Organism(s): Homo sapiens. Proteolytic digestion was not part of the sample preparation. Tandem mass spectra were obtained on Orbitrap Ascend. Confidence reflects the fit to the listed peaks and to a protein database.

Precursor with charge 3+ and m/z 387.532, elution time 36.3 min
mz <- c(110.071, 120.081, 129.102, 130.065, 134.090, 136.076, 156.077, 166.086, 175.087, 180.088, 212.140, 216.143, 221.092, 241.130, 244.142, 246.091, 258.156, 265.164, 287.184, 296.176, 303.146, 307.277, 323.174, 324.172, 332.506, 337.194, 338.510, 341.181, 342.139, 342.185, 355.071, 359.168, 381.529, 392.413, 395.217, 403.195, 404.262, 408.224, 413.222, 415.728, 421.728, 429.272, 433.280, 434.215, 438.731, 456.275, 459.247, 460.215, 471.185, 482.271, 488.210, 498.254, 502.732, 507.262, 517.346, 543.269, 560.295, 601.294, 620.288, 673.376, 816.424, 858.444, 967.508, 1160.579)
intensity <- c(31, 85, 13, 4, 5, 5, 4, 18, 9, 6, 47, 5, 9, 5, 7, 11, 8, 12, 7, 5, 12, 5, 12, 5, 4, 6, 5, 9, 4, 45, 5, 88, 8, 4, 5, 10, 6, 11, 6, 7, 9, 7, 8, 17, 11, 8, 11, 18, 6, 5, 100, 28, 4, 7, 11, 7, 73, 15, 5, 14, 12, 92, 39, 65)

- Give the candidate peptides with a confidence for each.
  RSDELTRHF
Match confidence: secure
Runners-up: n/a

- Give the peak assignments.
  110.071 immonium H
120.081 immonium F
166.086 y1+
180.088 b3++
216.143 a2+
244.142 b2+
258.156 TR internal
303.146 y2+
337.194 y5++
342.139 b3-NH3+
359.168 b3+
381.529 p-H2O+++
395.217 TRH internal
459.247 y3+
460.215 a4+
471.185 b4-NH3+
488.210 b4+
498.254 b8++
543.269 y4-NH3+
560.295 y4+
601.294 b5+
673.376 y5+
858.444 b7+
1160.579 p+

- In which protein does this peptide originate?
  Krueppel-like factor 3 (KLF3, P57682), residues 303 to 311; it is shared, with other genes numbering 2.